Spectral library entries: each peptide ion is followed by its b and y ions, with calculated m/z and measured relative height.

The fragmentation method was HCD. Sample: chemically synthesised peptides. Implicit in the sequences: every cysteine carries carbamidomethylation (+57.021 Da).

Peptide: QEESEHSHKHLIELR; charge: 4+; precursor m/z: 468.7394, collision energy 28
(175.119,147) y1
(258.108,48) b2
(265.668,41) y4^2+
(288.203,444) y2
(378.224,45) y9^3+
(390.740,560) y6^2+
(417.246,559) y3
(423.911,289) y10^3+
(454.787,118) y7^2+
(466.925,136) y11^3+
(495.936,999) y12^3+
(523.317,108) y8^2+
(530.330,648) y4
(538.950,656) y13^3+
(566.833,348) y9^2+
(581.964,165) y14^3+
(635.362,206) y10^2+
(643.414,434) y5
(743.400,46) y12^2+
(780.473,133) y6

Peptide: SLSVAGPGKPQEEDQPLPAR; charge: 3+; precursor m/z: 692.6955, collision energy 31
(172.108,45) y3^2+
(175.119,261) y1
(201.123,674) b2
(288.155,364) b3
(343.209,297) y3
(458.261,77) b5
(553.346,444) y5
(640.318,220) y11^2+
(640.828,94) b13^2+
(681.404,230) y6
(704.365,103) y12^2+
(781.402,599) y14^2+
(796.431,119) y7
(809.913,982) y15^2+
(810.897,290) b16^2+
(845.431,999) y16^2+
(894.966,191) y17^2+
(938.482,639) y18^2+
(1279.628,714) y11
(1280.648,405) b13

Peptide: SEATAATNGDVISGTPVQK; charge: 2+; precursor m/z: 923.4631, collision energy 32
(147.113,37) y1
(217.082,310) b2
(275.171,168) y2
(288.119,253) b3
(374.240,33) y3
(389.167,116) b4
(460.204,107) b5
(471.293,999) y4
(531.241,62) b6
(572.340,78) y5
(629.362,194) y6
(632.289,34) b7
(658.346,9) y13^2+
(716.394,496) y7
(746.332,10) b8
(803.353,21) b9
(829.478,278) y8
(918.380,21) b10
(928.546,142) y9
(1017.448,19) b11
(1043.573,64) y10
(1100.595,261) y11
(1214.638,236) y12
(1315.685,325) y13
(1386.722,229) y14
(1457.759,99) y15
(1558.807,24) y16
(1629.844,10) y17

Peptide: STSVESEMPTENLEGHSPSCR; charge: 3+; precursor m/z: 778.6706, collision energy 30
(175.119,56) y1
(189.087,103) b2
(276.119,33) b3
(465.198,436) y8^2+
(519.234,246) y4
(578.762,59) y10^2+
(606.266,244) y5
(693.807,105) y12^2+
(742.333,999) y13^2+
(743.325,121) y6
(800.347,220) y7
(807.854,402) y14^2+
(872.375,103) y15^2+
(915.891,300) y16^2+
(929.389,119) y8
(980.412,330) y17^2+
(1029.946,51) y18^2+
(1042.474,66) y9
(1073.462,111) y19^2+
(1156.516,110) y10
(1483.659,154) y13

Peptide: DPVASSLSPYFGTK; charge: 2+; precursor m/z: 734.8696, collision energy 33
(147.113,60) y1
(213.087,764) b2
(248.160,45) y2
(305.182,224) y3
(312.155,999) b3
(383.193,612) b4
(452.250,323) y4
(470.225,165) b5
(557.257,36) b6
(615.314,73) y5
(670.341,38) b7
(677.356,43) y13^2+
(712.366,897) y6
(757.373,32) b8
(799.398,592) y7
(854.425,7) b9
(912.483,253) y8
(999.515,413) y9
(1017.489,9) b10
(1086.547,960) y10
(1157.584,989) y11
(1256.652,153) y12

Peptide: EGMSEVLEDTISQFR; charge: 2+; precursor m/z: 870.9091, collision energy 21
(175.119,165) y1
(187.071,57) b2
(318.112,92) b3
(322.187,342) y2
(405.144,80) b4
(450.246,230) y3
(534.186,249) b5
(537.278,899) y4
(604.320,18) y10^2+
(633.255,463) b6
(650.362,195) y5
(668.841,6) y11^2+
(712.357,66) y12^2+
(746.339,329) b7
(751.410,243) y6
(777.877,40) y13^2+
(806.388,7) y14^2+
(866.437,699) y7
(875.382,232) b8
(990.408,106) b9
(995.479,954) y8
(1091.456,100) b10
(1108.563,999) y9
(1204.540,92) b11
(1207.632,373) y10
(1291.572,49) b12
(1336.674,107) y11
(1419.631,45) b13
(1423.706,102) y12
(1566.699,26) b14

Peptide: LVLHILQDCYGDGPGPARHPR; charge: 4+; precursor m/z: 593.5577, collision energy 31
(137.082,22) y3^3+
(175.119,41) y1
(213.160,81) b2
(272.172,27) y2
(288.697,6) b5^2+
(296.503,9) y8^3+
(315.511,8) y9^3+
(326.244,6) b3
(345.239,8) b6^2+
(367.214,6) y6^2+
(395.725,14) y7^2+
(409.268,24) b7^2+
(427.215,16) y12^3+
(444.252,78) y8^2+
(463.303,94) b4
(466.782,67) b8^2+
(472.762,885) y9^2+
(480.558,29) y13^3+
(530.276,153) y10^2+
(546.797,14) b9^2+
(558.786,999) y11^2+
(576.387,138) b5
(640.318,484) y12^2+
(682.662,30) y18^3+
(689.471,111) b6
(714.353,8) b12^2+
(720.333,134) y13^2+
(753.380,18) y20^3+
(777.847,109) y14^2+
(790.443,15) y7
(817.529,49) b7
(841.876,19) y15^2+
(898.418,50) y16^2+
(932.556,83) b8
(954.960,28) y17^2+
(1092.587,51) b9

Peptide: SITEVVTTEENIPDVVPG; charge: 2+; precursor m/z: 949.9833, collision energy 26
(173.092,999) y2
(201.123,21) b2
(272.160,90) y3
(431.214,40) b4
(530.282,80) b5
(583.309,60) y6
(629.350,59) b6
(730.398,38) b7
(1203.574,63) b11
(1316.658,253) b12

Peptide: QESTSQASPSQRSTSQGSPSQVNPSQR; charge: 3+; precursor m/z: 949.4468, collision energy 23
(175.119,37) y1
(258.108,239) b2
(303.178,14) y2
(345.140,70) b3
(390.210,26) y3
(446.188,56) b4
(487.262,356) y4
(506.762,413) y9^2+
(533.220,83) b5
(550.278,51) y10^2+
(578.789,46) y11^2+
(601.305,276) y5
(642.818,45) y12^2+
(661.279,65) b6
(686.334,55) y13^2+
(700.374,105) y6
(732.316,120) b7
(738.340,31) b14^2+
(780.374,31) y15^2+
(781.856,35) b15^2+
(819.348,120) b8
(828.432,46) y7
(845.885,74) b16^2+
(858.425,94) y16^2+
(874.396,49) b17^2+
(915.464,35) y8
(917.912,311) b18^2+
(922.454,41) y17^2+
(965.970,32) y18^2+
(1012.517,571) y9
(1014.496,999) y19^2+
(1058.012,691) y20^2+
(1073.983,35) b21^2+
(1093.531,445) y21^2+
(1099.549,60) y10
(1123.518,75) b22^2+
(1156.571,139) y11
(1157.560,234) y22^2+
(1180.539,81) b23^2+
(1201.076,186) y23^2+
(1251.600,96) y24^2+
(1284.629,25) y12
(1295.116,298) y25^2+
(1371.661,19) y13
(1559.741,14) y15

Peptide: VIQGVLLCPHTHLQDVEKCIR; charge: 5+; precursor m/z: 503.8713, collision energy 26
(175.119,24) y1
(213.160,312) b2
(224.620,8) y3^2+
(288.203,20) y2
(288.668,27) y4^2+
(341.218,92) b3
(387.541,6) y9^3+
(398.240,111) b4
(402.723,146) y6^2+
(448.234,66) y3
(460.237,29) y7^2+
(466.910,28) y11^3+
(497.308,83) b5
(512.596,295) y12^3+
(524.266,34) y8^2+
(544.947,743) y13^3+
(571.303,6) b15^3+
(576.329,84) y4
(580.808,76) y9^2+
(598.291,999) y14^3+
(610.392,58) b6
(635.986,797) y15^3+
(649.338,77) y10^2+
(673.680,631) y16^3+
(699.862,169) y11^2+
(705.371,96) y5
(706.703,58) y17^3+
(725.710,124) y18^3+
(768.391,140) y12^2+
(768.396,140) y19^3+
(804.440,31) y6
(816.917,611) y13^2+
(896.933,128) y14^2+
(919.467,46) y7
(953.475,56) y15^2+
(1010.017,11) y16^2+
(1047.525,21) y8

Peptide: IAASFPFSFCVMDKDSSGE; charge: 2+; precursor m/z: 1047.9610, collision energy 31
(148.060,51) y1
(185.128,722) b2
(205.082,136) y2
(256.166,402) b3
(292.114,116) y3
(343.198,256) b4
(490.266,227) b5
(587.319,42) b6
(622.268,348) y6
(737.295,442) y7
(803.332,999) y14^2+
(868.335,662) y8
(876.866,316) y15^2+
(967.404,298) y9
(1127.434,333) y10
(1274.503,264) y11
(1361.535,308) y12
(1508.603,129) y13
(1605.656,789) y14

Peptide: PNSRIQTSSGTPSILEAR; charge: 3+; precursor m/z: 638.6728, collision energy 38
(175.119,288) y1
(212.103,101) b2
(246.156,404) y2
(284.664,17) b5^2+
(299.135,29) b3
(348.693,106) b6^2+
(375.199,90) y3
(393.229,117) y7^2+
(399.217,38) b7^2+
(442.733,32) b8^2+
(455.236,129) b4
(472.264,22) y9^2+
(488.283,252) y4
(568.320,53) b5
(601.367,222) y5
(688.399,555) y6
(696.379,146) b6
(770.410,19) b15^2+
(785.452,999) y7
(797.426,52) b7
(808.442,18) y15^2+
(851.958,51) y16^2+
(884.458,70) b8
(886.499,39) y8
(908.979,111) y17^2+
(943.521,175) y9
(971.490,49) b9
(1028.512,133) b10
(1030.553,102) y10
(1117.585,35) y11
(1129.560,50) b11
(1218.632,25) y12

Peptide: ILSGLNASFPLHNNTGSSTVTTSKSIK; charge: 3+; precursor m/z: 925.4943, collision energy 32
(147.113,116) y1
(227.175,780) b2
(260.197,36) y2
(314.207,122) b3
(347.229,329) y3
(371.229,421) b4
(475.324,120) y4
(484.313,63) b5
(562.356,181) y5
(598.356,34) b6
(663.404,154) y6
(764.451,345) y7
(831.426,280) y16^2+
(862.442,56) b17^2+
(936.495,999) y18^2+
(964.567,127) y9
(1010.029,315) y19^2+
(1051.599,112) y10
(1053.545,372) y20^2+
(1089.063,305) y21^2+
(1146.085,463) y22^2+
(1195.653,280) y12
(1202.627,97) y23^2+
(1231.138,151) y24^2+
(1274.654,643) y25^2+
(1296.701,125) y13
(1331.196,63) y26^2+
(1410.743,87) y14
(1524.786,165) y15
(1661.845,73) y16
(1871.982,84) y18

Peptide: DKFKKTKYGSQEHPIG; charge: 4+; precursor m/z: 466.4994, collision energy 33
(189.123,126) y2
(244.129,160) b2
(286.176,602) y3
(324.197,94) b5^2+
(391.198,145) b3
(437.907,49) b11^3+
(438.769,62) b7^2+
(480.921,71) b12^3+
(519.293,92) b4
(520.300,53) b8^2+
(526.607,999) b13^3+
(540.623,72) y14^3+
(548.811,50) b9^2+
(552.278,136) y5
(558.958,131) b14^3+
(583.321,62) y15^3+
(592.327,52) b10^2+
(608.801,60) y11^2+
(656.356,158) b11^2+
(672.849,60) y12^2+
(720.878,731) b12^2+
(789.407,337) b13^2+
(987.453,40) y9